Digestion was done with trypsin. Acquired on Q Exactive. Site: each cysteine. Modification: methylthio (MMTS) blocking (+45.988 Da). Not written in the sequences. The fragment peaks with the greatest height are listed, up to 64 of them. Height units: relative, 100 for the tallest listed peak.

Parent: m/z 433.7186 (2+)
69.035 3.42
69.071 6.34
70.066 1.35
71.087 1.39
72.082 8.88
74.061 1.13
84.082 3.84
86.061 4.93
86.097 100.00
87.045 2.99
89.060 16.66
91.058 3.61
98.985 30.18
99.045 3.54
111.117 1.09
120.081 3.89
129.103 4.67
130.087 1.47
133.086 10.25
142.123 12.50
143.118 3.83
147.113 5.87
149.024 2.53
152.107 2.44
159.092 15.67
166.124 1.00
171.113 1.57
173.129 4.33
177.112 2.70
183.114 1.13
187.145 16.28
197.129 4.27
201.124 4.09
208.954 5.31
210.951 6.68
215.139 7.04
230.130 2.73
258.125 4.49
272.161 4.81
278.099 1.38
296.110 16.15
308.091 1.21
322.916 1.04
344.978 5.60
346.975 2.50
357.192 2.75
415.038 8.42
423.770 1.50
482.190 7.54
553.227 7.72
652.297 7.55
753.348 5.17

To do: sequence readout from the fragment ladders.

Precursor neutral mass is 865.423 Da (m/z 433.7186, charge state 2+).

Stepping through the y ions from the C-terminus, beginning from water plus a proton (19.018):
y1 147.113: +128.095 = K
y2 296.110: +148.997 = C(+45.99)
y3 482.190: +186.080 = W
y4 553.227: +71.037 = A
y5 652.297: +99.070 = V
y6 753.348: +101.051 = T
MH+ minus the last y ion: 113.08 = L/I

Peptide match ITVAWCK; calc. mass 865.419 Da. The ladders do not distinguish L from I.

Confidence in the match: very strong
Fragment ions:
m/z 147.11: y1
m/z 296.11: y2
m/z 482.19: y3
m/z 553.23: y4
m/z 652.30: y5
m/z 753.35: y6
m/z 215.14: b2
m/z 129.10: y1-H2O
m/z 130.09: y1-NH3
m/z 278.10: y2-H2O
m/z 197.13: b2-H2O
m/z 187.15: a2
m/z 143.12: int VA-CO
m/z 171.11: int VA
m/z 173.13: int TV-CO
m/z 183.11: int TV-H2O
m/z 201.12: int TV
m/z 230.13: int AW-CO
m/z 258.13: int AW
m/z 272.16: int TVA
m/z 357.19: int VAW
m/z 72.08: Imm-V
m/z 74.06: Imm-T
m/z 84.08: Imm-K-NH3
m/z 86.10: Imm-L/I
m/z 159.09: Imm-W